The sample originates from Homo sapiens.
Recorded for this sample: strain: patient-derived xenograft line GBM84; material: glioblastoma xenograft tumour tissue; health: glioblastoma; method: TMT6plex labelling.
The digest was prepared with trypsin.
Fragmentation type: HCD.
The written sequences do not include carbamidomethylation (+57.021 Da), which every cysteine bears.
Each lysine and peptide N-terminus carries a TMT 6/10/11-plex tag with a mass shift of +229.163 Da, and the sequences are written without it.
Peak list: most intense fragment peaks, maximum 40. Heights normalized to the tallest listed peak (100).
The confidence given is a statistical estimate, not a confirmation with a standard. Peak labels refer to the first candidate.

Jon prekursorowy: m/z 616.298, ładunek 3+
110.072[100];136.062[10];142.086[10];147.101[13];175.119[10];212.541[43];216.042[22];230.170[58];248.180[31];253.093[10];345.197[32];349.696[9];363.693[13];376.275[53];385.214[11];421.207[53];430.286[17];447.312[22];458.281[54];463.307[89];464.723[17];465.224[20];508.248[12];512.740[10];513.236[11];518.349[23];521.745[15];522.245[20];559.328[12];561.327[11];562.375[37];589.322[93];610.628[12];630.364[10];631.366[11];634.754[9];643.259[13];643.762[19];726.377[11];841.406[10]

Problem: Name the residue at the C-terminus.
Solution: Lysine, written K.

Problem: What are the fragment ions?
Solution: imm H = 110.072, imm Y(ph) = 216.042, cleaved tag = 230.170, internal HD = 253.093, b1 = 345.197, b4 2+ = 363.693, y1 = 376.275, b5 2+ = 421.207, a2 = 430.286, b2 = 458.281, y2 = 463.307, b6 2+ = 464.723, b7-H2O 2+ = 512.740, b7-NH3 2+ = 513.236, b7 2+ = 521.745, a3 = 561.327, y3 = 562.375, b3 = 589.322, precursor-NH3 3+ = 610.628, b8 2+ = 643.259, b8 2+ M+1 = 643.762, b4 = 726.377, b5 = 841.406

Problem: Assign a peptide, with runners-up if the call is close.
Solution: DIMHDSNY(ph)VSK, probability 0.98

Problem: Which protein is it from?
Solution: Platelet-derived growth factor receptor alpha (PDGFRA, P16234), residues 842 to 852.